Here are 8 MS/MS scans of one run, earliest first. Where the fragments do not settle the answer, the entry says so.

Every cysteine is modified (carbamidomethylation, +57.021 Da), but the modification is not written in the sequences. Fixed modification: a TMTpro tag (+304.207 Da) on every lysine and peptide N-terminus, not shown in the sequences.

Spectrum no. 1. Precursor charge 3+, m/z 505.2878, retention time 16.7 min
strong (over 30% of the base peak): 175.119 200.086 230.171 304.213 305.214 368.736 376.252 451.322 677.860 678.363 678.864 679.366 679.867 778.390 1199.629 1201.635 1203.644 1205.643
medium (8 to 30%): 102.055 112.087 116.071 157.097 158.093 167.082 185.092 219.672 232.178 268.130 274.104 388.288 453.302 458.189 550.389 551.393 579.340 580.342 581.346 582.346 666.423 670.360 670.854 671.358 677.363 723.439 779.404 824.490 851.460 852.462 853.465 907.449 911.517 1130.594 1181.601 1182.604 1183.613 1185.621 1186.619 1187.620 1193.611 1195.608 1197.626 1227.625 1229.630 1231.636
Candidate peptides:
- AETGDEKR | tentative
Annotated peaks: {"y1 +R": 175.119, "y2 2+ +K": 304.213, "y3 2+ +E": 368.736, "b1 +A": 376.252, "b5": 778.390, "y1-NH3": 158.093, "E immonium": 102.055, "R-NH3 immonium": 112.087, "tag ion": 305.214}

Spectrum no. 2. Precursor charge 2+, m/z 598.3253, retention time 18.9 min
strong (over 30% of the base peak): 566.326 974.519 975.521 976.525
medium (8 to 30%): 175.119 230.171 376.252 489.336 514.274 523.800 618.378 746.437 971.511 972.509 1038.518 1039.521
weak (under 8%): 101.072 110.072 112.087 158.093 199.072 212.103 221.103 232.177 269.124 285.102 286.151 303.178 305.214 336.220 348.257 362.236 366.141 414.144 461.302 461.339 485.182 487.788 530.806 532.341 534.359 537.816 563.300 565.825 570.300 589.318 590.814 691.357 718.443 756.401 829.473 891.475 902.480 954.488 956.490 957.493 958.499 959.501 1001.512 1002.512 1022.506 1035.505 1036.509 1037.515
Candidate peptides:
- AIEQM[+15.9949]QR | good
Residues whose order the peaks leave open: none
Annotated peaks: {"y1 +R": 175.119, "y2 +Q": 303.178, "b1 +A": 376.252, "b2 +I": 489.336, "b3 +E": 618.378, "b4 +Q": 746.437, "y1-NH3": 158.093, "y2-NH3": 286.151, "y4-CH4SO": 514.274, "y6-CH4SO": 756.401, "b5-CH4SO": 829.473, "a1": 348.257, "a2": 461.339, "a4": 718.443, "p-CH4SO 2+": 566.326, "p-H2O 2+": 589.318, "Q immonium": 101.072, "R-NH3 immonium": 112.087, "tag ion": 305.214}

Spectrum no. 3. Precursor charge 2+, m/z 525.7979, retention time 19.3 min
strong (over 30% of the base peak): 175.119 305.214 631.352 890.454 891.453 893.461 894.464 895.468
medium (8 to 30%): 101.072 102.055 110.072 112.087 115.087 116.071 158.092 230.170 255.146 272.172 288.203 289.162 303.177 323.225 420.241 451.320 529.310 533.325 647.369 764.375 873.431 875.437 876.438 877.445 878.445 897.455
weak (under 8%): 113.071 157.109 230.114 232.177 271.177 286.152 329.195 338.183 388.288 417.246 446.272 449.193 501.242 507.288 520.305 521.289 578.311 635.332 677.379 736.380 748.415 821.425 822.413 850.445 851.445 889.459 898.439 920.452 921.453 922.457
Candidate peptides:
- DLNTGAR | tentative
Annotated peaks: {"y1 +R": 175.119, "y3 +GA": 303.177, "y6 +LNT": 631.352, "b1 +D": 420.241, "b2 +L": 533.325, "b3 +N": 647.369, "b4 +T": 748.415, "y1-H2O": 157.109, "y1-NH3": 158.092, "y3-NH3": 286.152, "y5-NH3": 501.242, "int. TGA": 230.114, "R-NH3 immonium": 112.087, "tag ion": 305.214}

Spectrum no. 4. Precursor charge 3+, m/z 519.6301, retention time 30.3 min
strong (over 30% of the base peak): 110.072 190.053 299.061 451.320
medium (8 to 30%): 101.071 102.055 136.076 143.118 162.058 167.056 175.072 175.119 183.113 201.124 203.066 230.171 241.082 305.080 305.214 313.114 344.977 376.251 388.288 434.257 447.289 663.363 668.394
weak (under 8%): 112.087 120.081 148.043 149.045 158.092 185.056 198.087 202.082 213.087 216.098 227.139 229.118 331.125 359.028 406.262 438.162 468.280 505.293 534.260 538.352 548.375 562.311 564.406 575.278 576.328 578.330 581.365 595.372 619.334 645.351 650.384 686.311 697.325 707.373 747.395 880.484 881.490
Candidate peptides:
- EQTVEAGSK | fair
Annotated peaks: {"y1 +K": 451.320, "y2 +S": 538.352, "y3 +G": 595.372, "b1 +E": 434.257, "b2 +Q": 562.311, "b3 +T": 663.363, "b3-H2O": 645.351, "a1": 406.262, "Q immonium": 101.071, "E immonium": 102.055, "tag ion": 305.214}

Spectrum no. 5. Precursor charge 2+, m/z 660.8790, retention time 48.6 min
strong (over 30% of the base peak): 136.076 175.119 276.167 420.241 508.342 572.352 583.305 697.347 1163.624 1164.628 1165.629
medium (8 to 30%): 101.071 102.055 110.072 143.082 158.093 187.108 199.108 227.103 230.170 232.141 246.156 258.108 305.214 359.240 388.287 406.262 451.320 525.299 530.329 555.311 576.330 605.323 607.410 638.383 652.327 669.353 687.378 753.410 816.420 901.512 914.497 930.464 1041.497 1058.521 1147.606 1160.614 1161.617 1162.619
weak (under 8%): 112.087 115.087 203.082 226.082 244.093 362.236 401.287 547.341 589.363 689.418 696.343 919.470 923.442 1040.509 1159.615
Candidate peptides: no peptide assigned
Several fragments fit a peptide of similar m/z: DYNPEQNEDNVLAR/3 at m/z 660.99, with y1 175.119, y2 246.156, y3 359.240, y5 572.352, b2 583.305, y6 687.378, b3 697.347, y7 816.420, b5 923.442, y8 930.464, y9 1058.521

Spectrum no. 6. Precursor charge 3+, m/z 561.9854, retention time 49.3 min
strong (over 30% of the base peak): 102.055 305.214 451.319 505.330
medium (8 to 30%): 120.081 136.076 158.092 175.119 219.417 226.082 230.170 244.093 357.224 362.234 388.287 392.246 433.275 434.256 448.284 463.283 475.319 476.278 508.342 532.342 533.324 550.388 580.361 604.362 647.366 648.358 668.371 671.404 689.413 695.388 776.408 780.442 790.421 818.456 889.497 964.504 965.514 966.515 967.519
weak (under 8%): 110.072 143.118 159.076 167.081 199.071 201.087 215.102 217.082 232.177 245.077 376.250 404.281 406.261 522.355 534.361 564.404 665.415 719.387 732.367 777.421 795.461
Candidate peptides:
- GAVDELGSAEK | good
Residues whose order the peaks leave open: G7-A9
Annotated peaks: {"y1 +K": 451.319, "y2 +E": 580.361, "y5 +GSA": 795.461, "b1 +G": 362.234, "b2 +A": 433.275, "b3 +V": 532.342, "b4 +D": 647.366, "b5 +E": 776.408, "b6 +L": 889.497, "E immonium": 102.055, "tag ion": 305.214}

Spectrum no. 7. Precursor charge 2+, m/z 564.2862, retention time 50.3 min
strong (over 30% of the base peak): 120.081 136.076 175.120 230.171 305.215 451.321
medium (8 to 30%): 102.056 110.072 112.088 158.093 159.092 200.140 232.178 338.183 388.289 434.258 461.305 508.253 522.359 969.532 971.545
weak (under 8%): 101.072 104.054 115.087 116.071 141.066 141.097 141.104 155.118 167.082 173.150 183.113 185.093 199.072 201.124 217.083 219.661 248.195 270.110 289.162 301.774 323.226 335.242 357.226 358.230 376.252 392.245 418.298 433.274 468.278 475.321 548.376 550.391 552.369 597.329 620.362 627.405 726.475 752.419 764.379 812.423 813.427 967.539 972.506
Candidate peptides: unassigned

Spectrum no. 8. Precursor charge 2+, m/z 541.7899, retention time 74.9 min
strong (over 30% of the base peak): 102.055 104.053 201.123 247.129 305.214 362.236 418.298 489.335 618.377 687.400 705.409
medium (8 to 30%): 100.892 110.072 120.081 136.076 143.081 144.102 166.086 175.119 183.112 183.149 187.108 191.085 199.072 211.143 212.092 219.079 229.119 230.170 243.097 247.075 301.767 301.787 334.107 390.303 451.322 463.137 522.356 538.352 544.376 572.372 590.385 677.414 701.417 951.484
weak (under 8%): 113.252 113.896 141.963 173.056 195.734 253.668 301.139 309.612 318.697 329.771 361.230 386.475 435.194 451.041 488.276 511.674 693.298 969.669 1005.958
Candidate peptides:
- IAESMDL | fair
- IAESMDI | speculative
Mass alone cannot separate the I and L versions.
Annotated peaks (first sequence): {"y2 +DL": 247.129, "b1 +I": 418.298, "b2 +A": 489.335, "b3 +E": 618.377, "b4 +S": 705.409, "b6 +MD": 951.484, "y2-H2O": 229.119, "b4-H2O": 687.400, "a1": 390.303, "a3": 590.385, "a4": 677.414, "int. SMD": 334.107, "E immonium": 102.055, "M immonium": 104.053, "tag ion": 305.214}

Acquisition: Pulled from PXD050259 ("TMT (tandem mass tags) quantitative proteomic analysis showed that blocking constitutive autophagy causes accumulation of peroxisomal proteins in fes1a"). The origin of the sample is Arabidopsis thaliana. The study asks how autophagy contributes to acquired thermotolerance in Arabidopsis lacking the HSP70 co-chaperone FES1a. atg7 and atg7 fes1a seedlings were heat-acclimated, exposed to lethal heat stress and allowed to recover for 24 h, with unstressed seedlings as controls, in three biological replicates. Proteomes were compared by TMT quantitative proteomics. The sample: material: seedlings; medium: MS solid medium. Proteolysis: trypsin. MS instrument: Q Exactive HF | fragmentation: HCD.